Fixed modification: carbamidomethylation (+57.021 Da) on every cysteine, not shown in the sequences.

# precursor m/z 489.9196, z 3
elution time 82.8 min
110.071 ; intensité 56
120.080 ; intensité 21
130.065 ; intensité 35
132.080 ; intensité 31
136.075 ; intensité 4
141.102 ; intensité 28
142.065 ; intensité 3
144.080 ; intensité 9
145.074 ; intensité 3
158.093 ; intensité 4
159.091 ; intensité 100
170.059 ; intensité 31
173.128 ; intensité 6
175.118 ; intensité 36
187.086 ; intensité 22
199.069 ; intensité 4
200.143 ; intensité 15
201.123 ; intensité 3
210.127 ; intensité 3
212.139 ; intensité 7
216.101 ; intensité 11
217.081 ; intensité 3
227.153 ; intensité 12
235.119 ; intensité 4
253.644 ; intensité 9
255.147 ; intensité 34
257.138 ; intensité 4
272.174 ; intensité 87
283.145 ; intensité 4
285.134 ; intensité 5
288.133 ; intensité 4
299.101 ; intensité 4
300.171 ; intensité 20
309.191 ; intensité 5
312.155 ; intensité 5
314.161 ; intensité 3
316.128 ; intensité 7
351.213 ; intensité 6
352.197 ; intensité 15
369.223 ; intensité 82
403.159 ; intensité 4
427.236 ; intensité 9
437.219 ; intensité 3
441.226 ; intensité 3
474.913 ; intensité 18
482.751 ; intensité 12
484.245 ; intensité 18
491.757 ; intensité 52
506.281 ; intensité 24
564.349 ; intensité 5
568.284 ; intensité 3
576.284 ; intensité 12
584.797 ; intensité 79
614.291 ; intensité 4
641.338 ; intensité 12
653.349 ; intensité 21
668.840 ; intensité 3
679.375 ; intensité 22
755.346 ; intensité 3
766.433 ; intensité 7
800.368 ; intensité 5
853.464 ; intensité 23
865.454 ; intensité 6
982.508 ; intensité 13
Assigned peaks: 175.12 y1 +R; 272.17 y2 +P; 369.22 y3 +P; 506.28 y4 +H; 253.64 y4++; 653.35 y5 +F; 766.43 y6 +L; 853.46 y7 +S; 427.24 y7++; 982.51 y8 +E; 491.76 y8++; 584.80 y9++ +W; 641.34 y10++ +I; 300.17 b2 +WI; 158.09 y1-NH3; 255.15 y2-NH3; 351.21 y3-H2O; 352.20 y3-NH3; 482.75 y8-H2O++; 576.28 y9-NH3++; 484.25 p-NH3+++; 173.13 internal SL-CO; 199.07 internal ES-H2O; 201.12 internal SL; 217.08 internal ES; 235.12 internal HP; 257.14 internal FH-CO; 285.13 internal FH; 288.13 internal WE-CO; 316.13 internal WE; 403.16 internal WES; 110.07 imm(H); 120.08 imm(F); 159.09 imm(W)
Likeliest peptide: WIWESLFHPPR (confidence 99%)
PTMs: none | Mass error: -6.1 ppm | From protein: AT-rich interactive domain-containing protein 2 (ARID2, Q68CP9) | Protein positions: 264-274 | Organism: Homo sapiens | Termini: one end was not made by the enzyme

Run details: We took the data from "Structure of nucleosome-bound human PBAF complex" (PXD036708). Sample from Homo sapiens. Conditions of this sample: strain: Expi293F; material: purified recombinant PBAF complex bound to acetylated nucleosome; treatment: DSS cross-linking with ADP-BeF3. Protease: trypsin. Acquisition details: instrument Q Exactive, fragmentation HCD.